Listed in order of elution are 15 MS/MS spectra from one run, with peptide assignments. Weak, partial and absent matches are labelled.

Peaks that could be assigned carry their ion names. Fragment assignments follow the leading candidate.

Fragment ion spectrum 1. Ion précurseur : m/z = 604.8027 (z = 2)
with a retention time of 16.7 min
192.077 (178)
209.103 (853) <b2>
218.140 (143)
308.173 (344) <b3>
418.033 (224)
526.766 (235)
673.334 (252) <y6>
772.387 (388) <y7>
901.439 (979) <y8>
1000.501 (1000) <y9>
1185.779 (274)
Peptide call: AHVEVNPESAR - 90%

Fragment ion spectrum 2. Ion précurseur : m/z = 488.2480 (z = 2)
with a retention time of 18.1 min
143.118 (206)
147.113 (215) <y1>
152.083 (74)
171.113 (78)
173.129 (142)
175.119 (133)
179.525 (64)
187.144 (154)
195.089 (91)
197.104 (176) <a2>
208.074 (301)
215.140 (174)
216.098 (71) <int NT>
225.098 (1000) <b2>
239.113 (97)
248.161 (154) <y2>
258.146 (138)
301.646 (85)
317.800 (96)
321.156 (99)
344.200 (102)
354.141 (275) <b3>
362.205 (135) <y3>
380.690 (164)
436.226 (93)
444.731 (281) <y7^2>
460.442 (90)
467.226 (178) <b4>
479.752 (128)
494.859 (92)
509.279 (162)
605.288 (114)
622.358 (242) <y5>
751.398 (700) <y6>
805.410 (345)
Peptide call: SHELFNTK - 99%

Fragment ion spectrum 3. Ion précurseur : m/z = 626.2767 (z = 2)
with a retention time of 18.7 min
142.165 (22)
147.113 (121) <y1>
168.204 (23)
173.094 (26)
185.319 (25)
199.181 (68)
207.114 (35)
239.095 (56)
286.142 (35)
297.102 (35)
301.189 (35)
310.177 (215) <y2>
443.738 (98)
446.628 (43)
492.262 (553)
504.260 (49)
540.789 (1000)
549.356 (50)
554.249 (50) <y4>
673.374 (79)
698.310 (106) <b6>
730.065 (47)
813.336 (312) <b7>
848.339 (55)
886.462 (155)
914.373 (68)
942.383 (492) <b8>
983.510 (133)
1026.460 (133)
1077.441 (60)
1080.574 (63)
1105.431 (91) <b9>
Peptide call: [-17.0265]-QRSDLDDEYK - 90%

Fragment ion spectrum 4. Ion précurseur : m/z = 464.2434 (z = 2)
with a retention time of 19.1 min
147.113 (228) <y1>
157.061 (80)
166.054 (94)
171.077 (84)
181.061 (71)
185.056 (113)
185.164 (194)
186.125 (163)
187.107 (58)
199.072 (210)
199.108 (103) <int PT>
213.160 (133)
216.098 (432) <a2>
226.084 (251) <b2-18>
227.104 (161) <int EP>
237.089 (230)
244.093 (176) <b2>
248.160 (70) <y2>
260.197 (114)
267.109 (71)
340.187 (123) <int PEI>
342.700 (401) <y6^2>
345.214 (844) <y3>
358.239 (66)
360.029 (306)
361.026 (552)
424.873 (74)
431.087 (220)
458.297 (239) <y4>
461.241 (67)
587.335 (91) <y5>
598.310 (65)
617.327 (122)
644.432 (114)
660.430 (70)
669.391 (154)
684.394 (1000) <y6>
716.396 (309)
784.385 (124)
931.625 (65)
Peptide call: NEPEIPTK - 99%

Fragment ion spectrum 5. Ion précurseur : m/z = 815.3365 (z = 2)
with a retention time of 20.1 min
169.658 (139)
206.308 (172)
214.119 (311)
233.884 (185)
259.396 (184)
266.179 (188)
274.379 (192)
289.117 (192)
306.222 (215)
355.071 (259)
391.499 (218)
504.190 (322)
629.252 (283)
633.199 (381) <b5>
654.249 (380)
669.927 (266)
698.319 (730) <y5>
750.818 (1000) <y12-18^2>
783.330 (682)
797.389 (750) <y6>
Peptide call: [-17.0265]-QMQM[+15.9949]DAEVHEEQR - 60%; [-17.0265]-QM[+15.9949]QMDAEVHEEQR - 25%
The fragments leave the site open.

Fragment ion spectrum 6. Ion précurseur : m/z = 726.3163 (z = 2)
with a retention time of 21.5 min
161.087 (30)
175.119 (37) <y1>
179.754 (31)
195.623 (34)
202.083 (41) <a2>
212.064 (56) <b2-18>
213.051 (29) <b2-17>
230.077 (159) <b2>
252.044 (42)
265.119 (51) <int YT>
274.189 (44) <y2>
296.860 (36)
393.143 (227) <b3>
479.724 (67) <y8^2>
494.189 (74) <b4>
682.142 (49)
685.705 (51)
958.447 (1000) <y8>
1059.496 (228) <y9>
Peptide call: NDYTPEEEAEVR - 90%

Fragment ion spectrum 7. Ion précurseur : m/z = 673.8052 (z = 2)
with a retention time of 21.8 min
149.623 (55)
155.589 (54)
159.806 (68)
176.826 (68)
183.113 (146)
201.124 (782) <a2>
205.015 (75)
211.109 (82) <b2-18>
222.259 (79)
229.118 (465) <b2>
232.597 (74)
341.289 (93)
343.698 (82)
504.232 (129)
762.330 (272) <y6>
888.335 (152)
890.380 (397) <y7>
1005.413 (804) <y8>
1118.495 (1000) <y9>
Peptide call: EVLDQEREDDV - 90%

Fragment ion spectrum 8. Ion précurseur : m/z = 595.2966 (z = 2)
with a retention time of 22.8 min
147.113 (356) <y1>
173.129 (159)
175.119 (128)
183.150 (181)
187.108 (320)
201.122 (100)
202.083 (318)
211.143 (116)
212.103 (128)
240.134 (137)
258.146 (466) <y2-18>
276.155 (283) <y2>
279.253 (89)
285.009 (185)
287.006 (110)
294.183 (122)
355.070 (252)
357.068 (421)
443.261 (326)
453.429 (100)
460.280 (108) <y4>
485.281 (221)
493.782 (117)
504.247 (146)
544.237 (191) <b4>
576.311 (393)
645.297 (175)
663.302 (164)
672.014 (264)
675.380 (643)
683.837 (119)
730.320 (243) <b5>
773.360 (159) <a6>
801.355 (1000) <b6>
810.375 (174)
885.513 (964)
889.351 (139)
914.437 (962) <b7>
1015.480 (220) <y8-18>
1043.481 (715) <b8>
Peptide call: REEEWALEK - 99%

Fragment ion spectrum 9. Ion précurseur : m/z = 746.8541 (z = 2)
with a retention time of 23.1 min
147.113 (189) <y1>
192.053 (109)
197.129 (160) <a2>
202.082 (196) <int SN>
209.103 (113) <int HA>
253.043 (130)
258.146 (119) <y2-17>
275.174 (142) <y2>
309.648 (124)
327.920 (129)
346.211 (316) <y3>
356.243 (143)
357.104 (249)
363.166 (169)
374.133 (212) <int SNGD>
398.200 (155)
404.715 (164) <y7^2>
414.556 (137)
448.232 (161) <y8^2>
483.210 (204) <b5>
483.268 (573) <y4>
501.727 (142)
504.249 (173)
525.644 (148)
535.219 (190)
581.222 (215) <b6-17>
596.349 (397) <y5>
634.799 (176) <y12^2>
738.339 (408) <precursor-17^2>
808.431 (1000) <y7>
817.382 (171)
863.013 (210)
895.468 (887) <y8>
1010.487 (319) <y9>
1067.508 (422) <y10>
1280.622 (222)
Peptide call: [-17.0265]-QLSNGDSPDIHAQK - 99%

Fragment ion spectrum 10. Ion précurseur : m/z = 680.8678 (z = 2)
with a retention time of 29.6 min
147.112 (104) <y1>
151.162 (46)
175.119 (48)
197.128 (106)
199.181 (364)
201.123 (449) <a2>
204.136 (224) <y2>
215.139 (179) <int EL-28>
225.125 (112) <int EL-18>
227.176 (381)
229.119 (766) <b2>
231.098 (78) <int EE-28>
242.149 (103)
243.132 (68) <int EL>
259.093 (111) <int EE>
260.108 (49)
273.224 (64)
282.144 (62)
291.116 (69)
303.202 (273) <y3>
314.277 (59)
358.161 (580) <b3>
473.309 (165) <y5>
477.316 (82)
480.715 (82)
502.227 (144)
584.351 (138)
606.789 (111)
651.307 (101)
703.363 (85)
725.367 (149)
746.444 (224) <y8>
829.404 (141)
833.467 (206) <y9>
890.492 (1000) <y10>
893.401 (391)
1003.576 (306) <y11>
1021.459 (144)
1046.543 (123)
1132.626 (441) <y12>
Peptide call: VEELGSSSVAVVGK - 99%

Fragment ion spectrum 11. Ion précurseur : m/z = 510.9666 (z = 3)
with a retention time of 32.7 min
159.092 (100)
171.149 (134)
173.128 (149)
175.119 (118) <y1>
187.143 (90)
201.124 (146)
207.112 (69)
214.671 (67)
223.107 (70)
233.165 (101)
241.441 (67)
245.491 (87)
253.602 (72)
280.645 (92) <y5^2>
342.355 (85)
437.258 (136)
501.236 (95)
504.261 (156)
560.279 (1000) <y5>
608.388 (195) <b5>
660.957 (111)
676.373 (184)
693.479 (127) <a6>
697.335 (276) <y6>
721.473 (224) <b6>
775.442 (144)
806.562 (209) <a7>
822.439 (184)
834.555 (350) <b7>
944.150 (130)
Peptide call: RPLLQLLHPNSSR - 90%

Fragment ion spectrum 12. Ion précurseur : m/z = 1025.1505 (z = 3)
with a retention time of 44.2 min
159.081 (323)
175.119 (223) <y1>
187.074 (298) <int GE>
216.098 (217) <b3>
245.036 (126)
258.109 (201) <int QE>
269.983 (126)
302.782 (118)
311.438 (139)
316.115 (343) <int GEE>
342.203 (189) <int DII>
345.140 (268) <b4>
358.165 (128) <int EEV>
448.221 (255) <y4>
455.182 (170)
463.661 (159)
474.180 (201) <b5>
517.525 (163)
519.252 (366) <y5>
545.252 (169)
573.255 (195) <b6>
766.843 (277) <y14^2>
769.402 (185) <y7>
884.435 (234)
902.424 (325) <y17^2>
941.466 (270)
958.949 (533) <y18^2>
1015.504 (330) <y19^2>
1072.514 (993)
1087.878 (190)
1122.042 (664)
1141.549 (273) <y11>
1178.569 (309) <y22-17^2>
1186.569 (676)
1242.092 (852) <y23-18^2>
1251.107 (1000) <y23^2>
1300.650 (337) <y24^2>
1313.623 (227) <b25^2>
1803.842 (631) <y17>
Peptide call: SAGEEVQEVDIISAIEFDNSGNHLATGDR - 90%

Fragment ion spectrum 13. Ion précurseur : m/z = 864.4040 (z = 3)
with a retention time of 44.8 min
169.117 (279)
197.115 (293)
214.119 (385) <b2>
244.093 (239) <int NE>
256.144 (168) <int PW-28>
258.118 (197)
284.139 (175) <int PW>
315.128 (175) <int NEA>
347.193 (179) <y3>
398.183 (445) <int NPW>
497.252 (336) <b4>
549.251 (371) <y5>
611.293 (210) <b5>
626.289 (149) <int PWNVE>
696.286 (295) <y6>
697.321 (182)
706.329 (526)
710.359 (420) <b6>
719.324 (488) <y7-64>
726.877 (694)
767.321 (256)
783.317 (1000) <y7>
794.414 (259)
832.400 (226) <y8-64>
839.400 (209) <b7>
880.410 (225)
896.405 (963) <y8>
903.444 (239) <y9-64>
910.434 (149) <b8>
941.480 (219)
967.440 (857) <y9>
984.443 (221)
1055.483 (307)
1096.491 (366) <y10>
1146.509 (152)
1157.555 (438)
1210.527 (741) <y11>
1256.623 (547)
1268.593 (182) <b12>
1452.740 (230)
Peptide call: VNPWNVEATGEALNEALSM[+15.9949]SDAEK - 99%

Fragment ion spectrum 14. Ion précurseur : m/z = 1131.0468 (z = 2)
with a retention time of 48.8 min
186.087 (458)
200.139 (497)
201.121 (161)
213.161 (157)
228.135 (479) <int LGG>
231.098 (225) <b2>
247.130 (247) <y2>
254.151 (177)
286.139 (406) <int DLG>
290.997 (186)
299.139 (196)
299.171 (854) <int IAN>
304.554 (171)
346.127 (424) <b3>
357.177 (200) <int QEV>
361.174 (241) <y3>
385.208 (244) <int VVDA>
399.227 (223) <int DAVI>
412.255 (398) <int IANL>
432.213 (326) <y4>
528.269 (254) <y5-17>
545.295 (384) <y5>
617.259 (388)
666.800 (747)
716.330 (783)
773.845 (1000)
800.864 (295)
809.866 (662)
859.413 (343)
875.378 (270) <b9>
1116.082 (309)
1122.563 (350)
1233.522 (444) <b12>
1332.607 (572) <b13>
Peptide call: TEDLGGNSTTQEVVDAVIANLD - 90%

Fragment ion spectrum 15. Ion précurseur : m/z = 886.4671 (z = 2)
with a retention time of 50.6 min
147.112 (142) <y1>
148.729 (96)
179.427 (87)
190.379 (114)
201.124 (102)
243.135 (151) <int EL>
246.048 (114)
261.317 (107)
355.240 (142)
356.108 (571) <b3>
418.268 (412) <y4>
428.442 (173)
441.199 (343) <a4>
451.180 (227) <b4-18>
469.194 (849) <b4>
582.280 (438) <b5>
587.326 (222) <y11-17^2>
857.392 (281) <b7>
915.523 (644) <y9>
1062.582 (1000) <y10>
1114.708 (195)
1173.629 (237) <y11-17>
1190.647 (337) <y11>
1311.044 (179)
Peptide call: [-17.0265]-QDELLQFAQNAITGLK - 90%

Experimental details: organism=Arabidopsis thaliana. GSrhino tag affinity purification on IgG magnetic beads from total protein extracts (some with DSP cross-linking or digitonin, or TAP), on-bead or in-solution Trypsin/Lys-C digestion, label-free LC-MS/MS on LTQ Orbitrap Velos or Q Exactive. The peptides come from proteins digested with trypsin.